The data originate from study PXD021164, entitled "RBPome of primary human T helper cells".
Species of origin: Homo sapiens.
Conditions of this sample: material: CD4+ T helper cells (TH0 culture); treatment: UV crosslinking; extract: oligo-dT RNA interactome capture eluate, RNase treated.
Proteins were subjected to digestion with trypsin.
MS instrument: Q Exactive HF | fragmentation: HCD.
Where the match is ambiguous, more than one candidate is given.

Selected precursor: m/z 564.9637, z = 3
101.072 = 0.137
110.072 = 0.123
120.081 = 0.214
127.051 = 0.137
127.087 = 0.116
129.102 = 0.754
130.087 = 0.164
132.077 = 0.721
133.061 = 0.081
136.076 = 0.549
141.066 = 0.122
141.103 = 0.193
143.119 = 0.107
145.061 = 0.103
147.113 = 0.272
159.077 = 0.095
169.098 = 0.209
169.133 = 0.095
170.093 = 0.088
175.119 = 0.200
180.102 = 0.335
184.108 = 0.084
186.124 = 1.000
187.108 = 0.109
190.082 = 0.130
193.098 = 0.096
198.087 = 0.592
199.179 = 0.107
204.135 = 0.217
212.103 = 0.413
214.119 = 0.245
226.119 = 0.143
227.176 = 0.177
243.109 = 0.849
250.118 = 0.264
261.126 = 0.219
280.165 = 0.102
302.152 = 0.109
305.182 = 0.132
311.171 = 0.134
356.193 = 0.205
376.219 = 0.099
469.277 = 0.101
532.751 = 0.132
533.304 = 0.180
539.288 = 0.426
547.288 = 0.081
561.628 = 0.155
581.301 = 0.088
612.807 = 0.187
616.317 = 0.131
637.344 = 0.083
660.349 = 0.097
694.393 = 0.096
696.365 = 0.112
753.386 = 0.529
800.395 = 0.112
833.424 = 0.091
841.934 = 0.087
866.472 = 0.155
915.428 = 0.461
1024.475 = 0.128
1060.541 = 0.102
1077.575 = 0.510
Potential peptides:
#1 (+57.02)-GQILM(+15.99)PNIGYGSNKK (0.70)
Matched peaks:
101.072 = 0.137 (Q immonium)
110.072 = 0.123 (unassigned)
120.081 = 0.214 (unassigned)
127.051 = 0.137 (unassigned)
127.087 = 0.116 (unassigned)
129.102 = 0.754 (y1-H2O+)
130.087 = 0.164 (y1-NH3+)
132.077 = 0.721 (unassigned)
133.061 = 0.081 (unassigned)
136.076 = 0.549 (Y immonium)
141.066 = 0.122 (unassigned)
141.103 = 0.193 (unassigned)
143.119 = 0.107 (unassigned)
145.061 = 0.103 (unassigned)
147.113 = 0.272 (y1+)
159.077 = 0.095 (unassigned)
169.098 = 0.209 (unassigned)
169.133 = 0.095 (unassigned)
170.093 = 0.088 (unassigned)
175.119 = 0.200 (unassigned)
180.102 = 0.335 (unassigned)
184.108 = 0.084 (unassigned)
186.124 = 1.000 (unassigned)
187.108 = 0.109 (unassigned)
190.082 = 0.130 (unassigned)
193.098 = 0.096 (unassigned)
198.087 = 0.592 (unassigned)
199.179 = 0.107 (unassigned)
204.135 = 0.217 (unassigned)
212.103 = 0.413 (unassigned)
214.119 = 0.245 (unassigned)
226.119 = 0.143 (unassigned)
227.176 = 0.177 (unassigned)
243.109 = 0.849 (b2+)
250.118 = 0.264 (unassigned)
261.126 = 0.219 (unassigned)
280.165 = 0.102 (unassigned)
302.152 = 0.109 (unassigned)
305.182 = 0.132 (unassigned)
311.171 = 0.134 (unassigned)
356.193 = 0.205 (b3+)
376.219 = 0.099 (unassigned)
469.277 = 0.101 (b4+)
532.751 = 0.132 (unassigned)
533.304 = 0.180 (y5+)
539.288 = 0.426 (y10++)
547.288 = 0.081 (unassigned)
561.628 = 0.155 (unassigned)
581.301 = 0.088 (unassigned)
612.807 = 0.187 (y11++)
616.317 = 0.131 (b5+)
637.344 = 0.083 (unassigned)
660.349 = 0.097 (y12-H2O++)
694.393 = 0.096 (unassigned)
696.365 = 0.112 (y6+)
753.386 = 0.529 (y7+)
800.395 = 0.112 (unassigned)
833.424 = 0.091 (unassigned)
841.934 = 0.087 (unassigned)
866.472 = 0.155 (y8+)
915.428 = 0.461 (unassigned)
1024.475 = 0.128 (unassigned)
1060.541 = 0.102 (y10-NH3+)
1077.575 = 0.510 (y10+)